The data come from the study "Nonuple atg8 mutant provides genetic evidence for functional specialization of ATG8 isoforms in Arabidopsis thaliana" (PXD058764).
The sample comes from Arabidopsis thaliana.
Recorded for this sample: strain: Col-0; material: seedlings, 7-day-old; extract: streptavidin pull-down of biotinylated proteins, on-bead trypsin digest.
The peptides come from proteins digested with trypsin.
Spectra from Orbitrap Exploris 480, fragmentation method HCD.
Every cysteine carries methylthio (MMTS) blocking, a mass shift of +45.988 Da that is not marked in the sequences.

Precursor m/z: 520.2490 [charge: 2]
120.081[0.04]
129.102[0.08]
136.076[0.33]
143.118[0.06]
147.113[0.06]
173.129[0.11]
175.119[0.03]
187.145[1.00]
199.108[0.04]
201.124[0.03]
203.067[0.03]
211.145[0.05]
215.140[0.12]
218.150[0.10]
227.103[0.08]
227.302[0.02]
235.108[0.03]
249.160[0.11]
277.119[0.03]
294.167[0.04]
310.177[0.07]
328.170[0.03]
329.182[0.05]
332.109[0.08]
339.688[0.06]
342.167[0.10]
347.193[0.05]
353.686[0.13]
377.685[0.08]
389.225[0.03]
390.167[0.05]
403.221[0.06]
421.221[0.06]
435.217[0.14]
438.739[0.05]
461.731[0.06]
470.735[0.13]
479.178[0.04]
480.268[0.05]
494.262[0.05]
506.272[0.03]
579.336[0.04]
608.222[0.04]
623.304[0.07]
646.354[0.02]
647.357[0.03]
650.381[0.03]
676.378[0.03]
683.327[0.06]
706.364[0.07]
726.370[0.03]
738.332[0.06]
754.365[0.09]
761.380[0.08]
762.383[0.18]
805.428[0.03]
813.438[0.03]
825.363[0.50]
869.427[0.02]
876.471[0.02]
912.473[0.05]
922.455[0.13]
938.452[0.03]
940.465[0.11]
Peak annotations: 147.113 = y1 +K | 218.150 = y2 +A | 347.193 = y3 +E | 494.262 = y4 +F | 623.304 = y5 +Q(+0.98) | 738.332 = y6 +D | 825.363 = y7 +S | 938.452 = y8 +L | 215.140 = b2 +TL | 129.102 = y1-H2O | 201.124 = y2-NH3 | 329.182 = y3-H2O | 187.145 = a2 | 332.109 = SDQ(+0.98) internal | 479.178 = SDQ(+0.98)F internal | 120.081 = immonium F
Potential peptides:
  TLSDQ(+0.98)FEAK (prob. 0.99)
PTMs: deamidation on Q5
Theoretical neutral mass: 1038.4870 Da
Precursor mass error: -3.4 ppm
Intensity explained: 42%
Bonds covered: 8 of 8